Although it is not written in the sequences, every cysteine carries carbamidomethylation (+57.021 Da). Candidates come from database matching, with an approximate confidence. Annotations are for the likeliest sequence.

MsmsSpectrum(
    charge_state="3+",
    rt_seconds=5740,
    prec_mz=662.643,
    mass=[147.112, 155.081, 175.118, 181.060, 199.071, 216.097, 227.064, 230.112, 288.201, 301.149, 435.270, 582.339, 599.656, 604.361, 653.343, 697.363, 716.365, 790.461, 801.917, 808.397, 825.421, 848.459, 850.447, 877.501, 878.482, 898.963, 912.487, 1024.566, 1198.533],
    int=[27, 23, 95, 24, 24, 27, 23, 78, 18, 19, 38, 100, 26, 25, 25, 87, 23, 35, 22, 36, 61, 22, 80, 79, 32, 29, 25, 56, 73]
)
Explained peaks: y1 (175.12), y2 (288.20), y3 (435.27), y4 (582.34), y5 (697.36), y6 (825.42), y10 (1198.53), y6-NH3 (808.40), b2-H2O (227.06), internal TN (216.10)
Ranked matches:
1. EDSTNIKGNSDQDFFLR, 90%
Modified residues: none
Theoretical neutral mass: 1984.9126 Da
Bonds covered: 7 of 16
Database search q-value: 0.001
Measured neutral mass: 1984.907 Da
Residues whose order the peaks leave open: E1-K7, G8-D11

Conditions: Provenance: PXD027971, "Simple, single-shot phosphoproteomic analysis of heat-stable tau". Organisms in this study: Macaca mulatta and Rattus norvegicus. Digestion enzyme: trypsin. For these measurements the instrument was Q Exactive.